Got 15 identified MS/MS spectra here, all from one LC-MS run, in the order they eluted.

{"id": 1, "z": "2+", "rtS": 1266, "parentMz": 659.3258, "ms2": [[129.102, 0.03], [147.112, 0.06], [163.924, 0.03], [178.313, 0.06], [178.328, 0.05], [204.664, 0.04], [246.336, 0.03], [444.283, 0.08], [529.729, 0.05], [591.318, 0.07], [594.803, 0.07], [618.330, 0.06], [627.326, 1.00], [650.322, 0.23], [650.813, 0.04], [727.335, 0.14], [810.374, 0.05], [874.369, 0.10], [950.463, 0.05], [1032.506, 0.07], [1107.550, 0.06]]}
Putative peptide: ERPTGADM(ox)PSLK, 99%
Mods: oxidation on M8
Theoretical neutral mass: 1316.6395 Da
Peak annotations:
129.102  y1-H2O+
147.112  y1+
444.283  y4+
529.729  b10++
591.318  y5+
594.803  y11++
627.326  prec-CH4SO++
650.322  prec-H2O++
650.813  prec-NH3++
727.335  b7+
810.374  b8-CH4SO+
874.369  b8+
1032.506  y10+

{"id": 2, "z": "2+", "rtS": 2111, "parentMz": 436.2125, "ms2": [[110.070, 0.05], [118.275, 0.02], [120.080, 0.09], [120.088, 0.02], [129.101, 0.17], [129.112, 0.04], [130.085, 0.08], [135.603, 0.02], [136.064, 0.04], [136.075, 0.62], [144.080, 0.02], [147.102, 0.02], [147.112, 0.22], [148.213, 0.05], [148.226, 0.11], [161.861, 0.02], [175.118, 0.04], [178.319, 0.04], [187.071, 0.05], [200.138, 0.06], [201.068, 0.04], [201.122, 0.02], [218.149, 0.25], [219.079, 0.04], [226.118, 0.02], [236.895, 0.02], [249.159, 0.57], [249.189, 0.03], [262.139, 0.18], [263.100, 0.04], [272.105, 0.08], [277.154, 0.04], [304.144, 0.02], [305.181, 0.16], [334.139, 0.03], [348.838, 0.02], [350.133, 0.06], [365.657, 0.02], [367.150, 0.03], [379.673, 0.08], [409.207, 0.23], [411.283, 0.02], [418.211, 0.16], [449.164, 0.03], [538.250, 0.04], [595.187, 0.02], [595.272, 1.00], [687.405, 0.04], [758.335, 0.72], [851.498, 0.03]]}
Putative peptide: LYGEFDK, 99%
Mods: none
Theoretical neutral mass: 870.4123 Da
Peak annotations:
120.080  imm F
129.101  y1-H2O+
130.085  y1-NH3+
136.075  imm Y
147.112  y1+
187.071  int. GE
249.159  a2+
262.139  y2+
263.100  int. FD
277.154  b2+
334.139  int. GEF
350.133  int. YGE
379.673  y6++
409.207  y3+
449.164  int. GEFD
538.250  y4+
595.272  y5+
758.335  y6+

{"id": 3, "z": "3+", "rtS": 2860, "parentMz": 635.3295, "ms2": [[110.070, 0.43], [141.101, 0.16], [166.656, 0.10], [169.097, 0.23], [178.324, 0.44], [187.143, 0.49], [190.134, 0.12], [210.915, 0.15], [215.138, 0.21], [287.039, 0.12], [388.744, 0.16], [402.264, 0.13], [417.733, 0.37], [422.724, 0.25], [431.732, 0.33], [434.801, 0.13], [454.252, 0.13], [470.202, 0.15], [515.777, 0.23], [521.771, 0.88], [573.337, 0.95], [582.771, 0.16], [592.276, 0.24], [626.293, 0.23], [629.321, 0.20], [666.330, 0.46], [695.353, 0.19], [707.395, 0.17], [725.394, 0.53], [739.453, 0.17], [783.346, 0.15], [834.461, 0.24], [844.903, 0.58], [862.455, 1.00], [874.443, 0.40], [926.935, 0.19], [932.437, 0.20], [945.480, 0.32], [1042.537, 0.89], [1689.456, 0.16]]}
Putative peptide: SRVPTPSHPAWDPTSLR, 90%
Mods: none
Theoretical neutral mass: 1902.9700 Da
Protein: HIT-like domain-containing protein (AAT19DRAFT_10224, A0A2T0A033)
Peak annotations:
110.070  imm H
141.101  int. PA-CO
169.097  int. PA
422.724  b8-H2O++
431.732  b8++
470.202  int. PAWD
515.777  b10++
521.771  y9++
573.337  y5+
666.330  b12++
725.394  b7+
834.461  a8+
862.455  b8+
874.443  y7+
945.480  y8+
1042.537  y9+

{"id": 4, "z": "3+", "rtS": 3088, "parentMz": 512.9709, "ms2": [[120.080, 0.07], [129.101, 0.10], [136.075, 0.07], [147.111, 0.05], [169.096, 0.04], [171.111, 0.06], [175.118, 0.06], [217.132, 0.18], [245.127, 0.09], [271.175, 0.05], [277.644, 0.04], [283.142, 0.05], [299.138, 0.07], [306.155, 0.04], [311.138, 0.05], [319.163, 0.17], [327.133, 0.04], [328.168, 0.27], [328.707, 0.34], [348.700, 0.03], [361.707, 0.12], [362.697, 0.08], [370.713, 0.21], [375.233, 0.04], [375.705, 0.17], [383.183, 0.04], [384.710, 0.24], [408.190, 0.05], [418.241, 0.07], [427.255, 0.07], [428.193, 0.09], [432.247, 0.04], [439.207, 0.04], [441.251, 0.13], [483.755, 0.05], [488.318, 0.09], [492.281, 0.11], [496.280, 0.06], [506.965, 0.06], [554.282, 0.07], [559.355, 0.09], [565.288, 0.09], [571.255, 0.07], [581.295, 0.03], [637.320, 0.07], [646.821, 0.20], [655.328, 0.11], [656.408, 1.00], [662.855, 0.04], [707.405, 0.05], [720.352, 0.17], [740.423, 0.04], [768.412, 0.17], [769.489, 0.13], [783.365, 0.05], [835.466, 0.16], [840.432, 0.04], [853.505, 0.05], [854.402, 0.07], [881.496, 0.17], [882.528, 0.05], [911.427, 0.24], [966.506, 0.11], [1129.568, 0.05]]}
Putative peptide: RPYHTIIPALVTR, 99%
Mods: none
Theoretical neutral mass: 1535.8936 Da
Peak annotations:
136.075  imm Y
169.096  int. PA
175.118  y1+
271.175  y5-H2O++
277.644  b4++
319.163  b5-H2O++
328.168  b5++
328.707  y6++
375.233  y3+
375.705  b6-H2O++
384.710  b6++
432.247  b7-H2O++
441.251  b7++
488.318  y4+
506.965  prec-H2O+++
554.282  b4+
559.355  y5+
637.320  b5-H2O+
655.328  b5+
656.408  y6+
768.412  b6+
769.489  y7+
853.505  a7+
881.496  b7+

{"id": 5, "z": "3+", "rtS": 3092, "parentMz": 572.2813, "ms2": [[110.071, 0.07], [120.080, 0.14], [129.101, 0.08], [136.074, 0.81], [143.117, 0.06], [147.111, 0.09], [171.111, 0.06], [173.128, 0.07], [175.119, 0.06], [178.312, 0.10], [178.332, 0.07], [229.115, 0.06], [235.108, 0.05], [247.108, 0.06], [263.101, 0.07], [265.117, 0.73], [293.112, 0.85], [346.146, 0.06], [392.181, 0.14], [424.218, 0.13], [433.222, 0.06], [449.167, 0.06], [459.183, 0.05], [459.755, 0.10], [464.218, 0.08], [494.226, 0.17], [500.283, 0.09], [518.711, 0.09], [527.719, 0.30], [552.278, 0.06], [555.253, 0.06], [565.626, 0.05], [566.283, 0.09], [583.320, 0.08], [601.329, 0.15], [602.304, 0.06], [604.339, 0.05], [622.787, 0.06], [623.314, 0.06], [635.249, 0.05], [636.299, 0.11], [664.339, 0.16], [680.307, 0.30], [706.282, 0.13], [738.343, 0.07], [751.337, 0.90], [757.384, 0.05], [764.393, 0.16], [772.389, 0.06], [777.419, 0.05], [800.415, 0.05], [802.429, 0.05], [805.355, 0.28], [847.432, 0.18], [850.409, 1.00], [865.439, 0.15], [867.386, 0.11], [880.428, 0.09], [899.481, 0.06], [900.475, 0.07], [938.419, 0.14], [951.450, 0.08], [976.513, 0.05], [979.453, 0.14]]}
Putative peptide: RTEITYTVDATGEMK, 99%
Mods: none
Theoretical neutral mass: 1713.8244 Da
Peak annotations:
129.101  y1-H2O+
136.074  imm Y
147.111  y1+
247.108  int. TY-H2O
265.117  int. TY
424.218  b7-H2O++
433.222  b7++
464.218  y4+
500.283  b4+
566.283  prec-H2O+++
583.320  b5-H2O+
601.329  b5+
636.299  y6+
751.337  y7+
764.393  b6+
847.432  b7-H2O+
850.409  y8+
865.439  b7+
951.450  y9+

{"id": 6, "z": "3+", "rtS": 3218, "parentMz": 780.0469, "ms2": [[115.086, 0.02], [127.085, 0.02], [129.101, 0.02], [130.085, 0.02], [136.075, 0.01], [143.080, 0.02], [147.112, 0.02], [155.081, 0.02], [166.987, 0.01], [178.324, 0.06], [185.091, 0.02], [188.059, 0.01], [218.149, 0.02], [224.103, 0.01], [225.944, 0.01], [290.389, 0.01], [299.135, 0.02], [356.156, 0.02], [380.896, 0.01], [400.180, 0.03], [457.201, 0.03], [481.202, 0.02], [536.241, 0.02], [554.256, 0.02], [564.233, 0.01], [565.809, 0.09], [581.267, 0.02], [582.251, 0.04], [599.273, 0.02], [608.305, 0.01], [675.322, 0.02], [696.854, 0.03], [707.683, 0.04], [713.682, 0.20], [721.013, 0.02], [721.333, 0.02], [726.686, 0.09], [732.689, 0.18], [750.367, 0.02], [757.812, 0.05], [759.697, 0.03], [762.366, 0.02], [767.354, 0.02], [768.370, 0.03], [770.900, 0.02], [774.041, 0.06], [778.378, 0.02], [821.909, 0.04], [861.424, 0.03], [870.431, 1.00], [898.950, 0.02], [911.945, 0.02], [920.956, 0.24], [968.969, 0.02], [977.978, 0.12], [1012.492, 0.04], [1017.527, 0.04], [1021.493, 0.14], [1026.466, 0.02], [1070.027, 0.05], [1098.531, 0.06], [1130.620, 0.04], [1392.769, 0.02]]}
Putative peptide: AAGPSNTPSYFDLPRPSSSSTAK, 99%
Mods: none
Theoretical neutral mass: 2337.1237 Da
Protein: BY PROTMAP: gi|472584887|gb|EMS22462.1| PH domain containing protein [Rhodosporidium toruloides NP11] gi|647400978|emb|CDR46885.1| RHTO0S13e02916g1_1 [Rhodosporidium toruloides] (FGENESH: predicted gene_18.13, A0A0K3CVZ1)
Peak annotations:
115.086  a2+
127.085  int. GP-CO
129.101  y1-H2O+
130.085  y1-NH3+
136.075  imm Y
143.080  b2+
147.112  y1+
155.081  int. GP
185.091  int. PS
218.149  y2+
299.135  int. PSN
356.156  int. GPSN
400.180  int. PSNT
481.202  b6-NH3+
565.809  y11++
581.267  b7-H2O+
582.251  b7-NH3+
599.273  b7+
696.854  y13++
713.682  y20+++
732.689  y21+++
774.041  prec-H2O+++
778.378  y14++
821.909  y15++
861.424  y16-H2O++
870.431  y16++
911.945  y17-H2O++
920.956  y17++
968.969  y18-H2O++
977.978  y18++
1012.492  y19-H2O++
1017.527  y10+
1021.493  y19++
1070.027  y20++
1098.531  y21++
1130.620  y11+

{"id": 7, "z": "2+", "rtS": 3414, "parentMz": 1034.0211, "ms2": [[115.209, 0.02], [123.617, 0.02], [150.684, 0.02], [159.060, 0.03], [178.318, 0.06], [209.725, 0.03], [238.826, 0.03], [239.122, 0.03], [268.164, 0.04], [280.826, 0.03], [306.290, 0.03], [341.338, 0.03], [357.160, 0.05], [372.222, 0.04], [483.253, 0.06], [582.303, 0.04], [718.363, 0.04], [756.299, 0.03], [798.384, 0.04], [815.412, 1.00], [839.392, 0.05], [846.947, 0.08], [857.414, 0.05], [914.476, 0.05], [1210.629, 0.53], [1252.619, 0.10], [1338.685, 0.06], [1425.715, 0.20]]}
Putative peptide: WSTPAVSQPQAVPPGQGGFR, 90%
Mods: none
Theoretical neutral mass: 2066.0334 Da
Peak annotations:
268.164  int. PAV
357.160  b3-H2O+
483.253  int. PAVSQ
718.363  y7+
798.384  y8-NH3+
815.412  y8+
839.392  b8-H2O+
846.947  y17++
857.414  b8+
914.476  y9+
1210.629  y12+
1252.619  b12+
1338.685  y13+
1425.715  y14+

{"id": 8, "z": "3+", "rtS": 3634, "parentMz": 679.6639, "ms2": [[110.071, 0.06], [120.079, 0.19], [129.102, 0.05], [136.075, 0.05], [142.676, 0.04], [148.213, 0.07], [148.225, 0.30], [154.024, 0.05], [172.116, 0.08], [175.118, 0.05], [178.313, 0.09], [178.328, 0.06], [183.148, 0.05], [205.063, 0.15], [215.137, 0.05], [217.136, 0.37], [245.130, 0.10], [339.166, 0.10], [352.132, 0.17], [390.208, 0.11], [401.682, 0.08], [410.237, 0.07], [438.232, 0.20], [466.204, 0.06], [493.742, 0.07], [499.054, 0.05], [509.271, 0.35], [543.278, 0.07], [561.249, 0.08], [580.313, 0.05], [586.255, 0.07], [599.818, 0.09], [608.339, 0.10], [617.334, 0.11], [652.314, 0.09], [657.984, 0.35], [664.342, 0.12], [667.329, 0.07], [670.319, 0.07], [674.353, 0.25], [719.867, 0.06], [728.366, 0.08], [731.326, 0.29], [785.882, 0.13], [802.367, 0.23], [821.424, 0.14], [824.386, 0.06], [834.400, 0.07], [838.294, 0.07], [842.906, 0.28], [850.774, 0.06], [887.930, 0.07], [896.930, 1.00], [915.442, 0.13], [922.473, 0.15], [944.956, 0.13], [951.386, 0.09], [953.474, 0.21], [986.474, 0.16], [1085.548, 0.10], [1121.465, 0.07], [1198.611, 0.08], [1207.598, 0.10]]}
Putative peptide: MLGAGREDGLDTFGNIGSAR, 90%
Mods: none
Theoretical neutral mass: 2035.9745 Da
Peak annotations:
120.079  imm F
175.118  y1+
217.136  a2+
245.130  b2+
390.208  y4+
617.334  y6+
674.353  y7+
821.424  y8+
824.386  b16++
887.930  y18-H2O++
896.930  y18++
922.473  y9+
944.956  y19-NH3++
953.474  y19++
1207.598  y12+

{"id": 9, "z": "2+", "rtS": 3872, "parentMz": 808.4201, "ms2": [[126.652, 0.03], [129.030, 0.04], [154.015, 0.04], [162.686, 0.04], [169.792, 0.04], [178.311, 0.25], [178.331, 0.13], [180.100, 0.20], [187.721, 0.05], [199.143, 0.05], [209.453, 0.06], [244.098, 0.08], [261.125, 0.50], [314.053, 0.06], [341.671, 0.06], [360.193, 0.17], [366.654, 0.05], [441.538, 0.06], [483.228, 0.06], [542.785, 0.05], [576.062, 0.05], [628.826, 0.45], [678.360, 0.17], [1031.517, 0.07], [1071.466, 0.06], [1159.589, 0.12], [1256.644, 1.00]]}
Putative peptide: LM(ox)VPGAGDANTLLAEK, 90%
Mods: oxidation on M2
Theoretical neutral mass: 1614.8287 Da
Peak annotations:
261.125  b2+
360.193  b3+
542.785  y11-H2O++
628.826  y13++
678.360  y14++
1159.589  y12+
1256.644  y13+

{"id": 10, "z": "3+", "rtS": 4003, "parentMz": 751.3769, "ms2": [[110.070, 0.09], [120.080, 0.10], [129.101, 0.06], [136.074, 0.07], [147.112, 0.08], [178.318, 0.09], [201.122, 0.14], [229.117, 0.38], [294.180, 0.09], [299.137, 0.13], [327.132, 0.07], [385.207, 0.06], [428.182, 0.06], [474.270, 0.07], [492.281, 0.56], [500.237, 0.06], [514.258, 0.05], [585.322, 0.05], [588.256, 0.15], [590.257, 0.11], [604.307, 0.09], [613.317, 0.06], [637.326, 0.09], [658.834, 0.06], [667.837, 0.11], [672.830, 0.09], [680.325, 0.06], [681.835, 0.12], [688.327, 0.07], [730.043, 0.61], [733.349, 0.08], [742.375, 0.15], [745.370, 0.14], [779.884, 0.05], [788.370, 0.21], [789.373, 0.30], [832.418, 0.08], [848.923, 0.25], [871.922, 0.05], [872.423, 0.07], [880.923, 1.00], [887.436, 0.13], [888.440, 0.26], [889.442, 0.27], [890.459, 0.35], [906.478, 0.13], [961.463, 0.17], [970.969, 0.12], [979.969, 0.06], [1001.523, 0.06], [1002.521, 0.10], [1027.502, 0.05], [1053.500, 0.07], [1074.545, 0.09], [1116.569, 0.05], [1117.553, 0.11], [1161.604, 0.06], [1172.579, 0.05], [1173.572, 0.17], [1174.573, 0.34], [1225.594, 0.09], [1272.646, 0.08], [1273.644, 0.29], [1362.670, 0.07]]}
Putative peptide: RNFLLFDM(ox)ATHPVSDPTFK, 90%
Mods: oxidation on M8
Theoretical neutral mass: 2251.1096 Da
Peak annotations:
110.070  imm H
120.080  imm F
129.101  y1-H2O+
147.112  y1+
294.180  y2+
474.270  y4-H2O+
492.281  y4+
514.258  y9++
604.307  b10-H2O++
613.317  b10++
672.830  b11-H2O++
681.835  b11++
730.043  prec-CH4SO+++
745.370  prec-H2O+++
779.884  b13++
871.922  b15-H2O++
872.423  b15-NH3++
880.923  b15++
889.442  b7-NH3+
890.459  y8+
906.478  b7+
970.969  b17-H2O++
979.969  b17++
1027.502  y9+
1053.500  b8+
1161.604  b10-CH4SO+
1225.594  b10+
1362.670  b11+

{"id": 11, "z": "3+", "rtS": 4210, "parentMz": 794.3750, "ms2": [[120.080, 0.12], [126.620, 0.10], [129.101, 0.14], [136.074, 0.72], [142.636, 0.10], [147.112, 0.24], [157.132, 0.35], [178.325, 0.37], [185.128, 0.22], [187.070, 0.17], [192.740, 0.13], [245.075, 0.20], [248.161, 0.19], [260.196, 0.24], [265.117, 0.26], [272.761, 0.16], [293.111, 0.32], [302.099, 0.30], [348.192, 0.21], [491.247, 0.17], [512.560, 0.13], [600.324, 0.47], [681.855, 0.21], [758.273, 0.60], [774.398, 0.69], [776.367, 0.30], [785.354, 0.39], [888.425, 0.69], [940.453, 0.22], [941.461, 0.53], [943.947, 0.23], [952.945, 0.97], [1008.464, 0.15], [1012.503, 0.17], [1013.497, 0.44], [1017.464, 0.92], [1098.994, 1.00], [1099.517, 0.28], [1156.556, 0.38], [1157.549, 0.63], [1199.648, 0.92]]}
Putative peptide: ALYEEC(nem)GGAYPELMTRPDLK, 90%
Mods: N-ethylmaleimide on C6
Theoretical neutral mass: 2380.1079 Da
Peak annotations:
129.101  y1-H2O+
136.074  imm Y
147.112  y1+
157.132  a2+
185.128  b2+
260.196  y2+
265.117  int. YE-CO
293.111  int. YE
348.192  b3+
600.324  y10++
681.855  y11++
774.398  y14++
888.425  y15++
943.947  y16-H2O++
952.945  y16++
1008.464  y17-H2O++
1017.464  y17++
1098.994  y18++
1199.648  y10+

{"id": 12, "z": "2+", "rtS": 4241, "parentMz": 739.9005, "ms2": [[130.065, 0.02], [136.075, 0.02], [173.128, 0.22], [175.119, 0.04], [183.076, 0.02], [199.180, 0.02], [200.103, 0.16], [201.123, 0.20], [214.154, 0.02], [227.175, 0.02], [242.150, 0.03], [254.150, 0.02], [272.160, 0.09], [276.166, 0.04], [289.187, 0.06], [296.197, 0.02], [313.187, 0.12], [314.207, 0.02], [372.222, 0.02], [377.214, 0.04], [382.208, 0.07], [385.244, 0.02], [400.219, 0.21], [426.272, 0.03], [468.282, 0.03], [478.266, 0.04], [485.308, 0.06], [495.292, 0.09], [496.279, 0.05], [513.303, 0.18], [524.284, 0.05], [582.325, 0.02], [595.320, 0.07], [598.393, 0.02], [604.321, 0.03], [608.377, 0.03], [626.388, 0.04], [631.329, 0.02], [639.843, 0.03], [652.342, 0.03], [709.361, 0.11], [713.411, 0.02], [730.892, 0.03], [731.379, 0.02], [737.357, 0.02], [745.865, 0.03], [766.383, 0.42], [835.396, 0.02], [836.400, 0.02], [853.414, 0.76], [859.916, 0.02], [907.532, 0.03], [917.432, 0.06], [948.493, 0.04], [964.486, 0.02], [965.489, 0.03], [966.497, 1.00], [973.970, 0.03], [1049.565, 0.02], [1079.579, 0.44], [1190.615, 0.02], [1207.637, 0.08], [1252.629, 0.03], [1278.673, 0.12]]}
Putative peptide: SIAQILSGGQFTTR, 99%
Mods: none
Theoretical neutral mass: 1477.7889 Da
Peak annotations:
173.128  a2+
175.119  y1+
199.180  int. IL-CO
200.103  int. AQ
201.123  b2+
214.154  int. QI-CO
227.175  int. IL
242.150  int. QI
254.150  b3-H2O+
272.160  b3+
276.166  y2+
296.197  int. ILS-H2O
313.187  int. IAQ
314.207  int. ILS
372.222  a4+
377.214  y3+
382.208  b4-H2O+
400.219  b4+
426.272  int. IAQI
485.308  a5+
495.292  b5-H2O+
496.279  b5-NH3+
513.303  b5+
524.284  y4+
595.320  y11-H2O++
598.393  a6+
604.321  y11++
608.377  b6-H2O+
626.388  b6+
631.329  y12-NH3++
639.843  y12++
652.342  y5+
709.361  y6+
713.411  b7+
730.892  prec-H2O++
766.383  y7+
835.396  y8-H2O+
853.414  y8+
948.493  y9-H2O+
966.497  y9+
1079.579  y10+
1190.615  y11-NH3+
1207.637  y11+
1278.673  y12+

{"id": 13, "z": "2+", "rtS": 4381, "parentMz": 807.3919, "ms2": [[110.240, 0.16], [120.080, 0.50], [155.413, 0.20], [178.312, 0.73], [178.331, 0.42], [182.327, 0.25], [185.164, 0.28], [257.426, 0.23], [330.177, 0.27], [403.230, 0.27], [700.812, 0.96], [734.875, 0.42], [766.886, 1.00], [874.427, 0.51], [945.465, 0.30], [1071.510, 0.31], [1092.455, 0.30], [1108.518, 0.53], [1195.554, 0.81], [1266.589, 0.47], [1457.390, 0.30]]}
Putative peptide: LSFASYADLVNEER, 90%
Mods: none
Theoretical neutral mass: 1612.7733 Da
Peak annotations:
120.080  imm F
330.177  b3-H2O+
874.427  y7+
945.465  y8+
1108.518  y9+
1195.554  y10+
1266.589  y11+

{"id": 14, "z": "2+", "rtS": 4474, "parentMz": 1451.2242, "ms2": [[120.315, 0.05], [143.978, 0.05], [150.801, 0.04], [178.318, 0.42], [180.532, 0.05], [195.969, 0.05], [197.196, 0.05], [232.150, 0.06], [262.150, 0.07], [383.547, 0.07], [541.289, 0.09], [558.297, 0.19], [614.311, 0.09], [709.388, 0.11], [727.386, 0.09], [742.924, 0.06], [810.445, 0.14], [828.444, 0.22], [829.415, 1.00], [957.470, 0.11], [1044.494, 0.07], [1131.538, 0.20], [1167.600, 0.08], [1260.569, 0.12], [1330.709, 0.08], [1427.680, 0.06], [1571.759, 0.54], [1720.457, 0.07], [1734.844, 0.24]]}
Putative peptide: LLAGADSVTPLEYPLTESSQPSSPAQSR, 90%
Mods: none
Theoretical neutral mass: 2900.4403 Da
Peak annotations:
262.150  y2+
541.289  b6+
558.297  y5+
709.388  b8-H2O+
727.386  b8+
810.445  b9-H2O+
828.444  b9+
829.415  y8+
957.470  y9+
1044.494  y10+
1131.538  y11+
1260.569  y12+
1330.709  b13+
1571.759  y15+
1734.844  y16+

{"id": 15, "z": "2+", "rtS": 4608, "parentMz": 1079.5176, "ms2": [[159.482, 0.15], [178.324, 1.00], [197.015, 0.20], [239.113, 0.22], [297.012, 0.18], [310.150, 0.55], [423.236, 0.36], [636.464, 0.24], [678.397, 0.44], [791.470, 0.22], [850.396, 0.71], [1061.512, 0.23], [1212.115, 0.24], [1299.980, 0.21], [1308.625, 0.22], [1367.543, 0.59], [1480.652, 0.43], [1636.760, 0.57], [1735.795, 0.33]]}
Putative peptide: THAIVGVLADDTDPMVNMMK, 90%
Mods: none
Theoretical neutral mass: 2157.0268 Da
Peak annotations:
239.113  b2+
310.150  b3+
423.236  b4+
678.397  b7+
791.470  b8+
850.396  y7+
1308.625  b13+
1367.543  y12+
1480.652  y13+
1636.760  y15+
1735.795  y16+

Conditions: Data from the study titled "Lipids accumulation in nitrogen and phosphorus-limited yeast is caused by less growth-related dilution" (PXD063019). Organisms in this study: Yarrowia lipolytica and Rhodotorula toruloides. The sample: strain: IFO0880; material: cells; method: label-free data-dependent acquisition, Orbitrap Fusion Lumos. Digestion: trypsin. Fragmentation = HCD.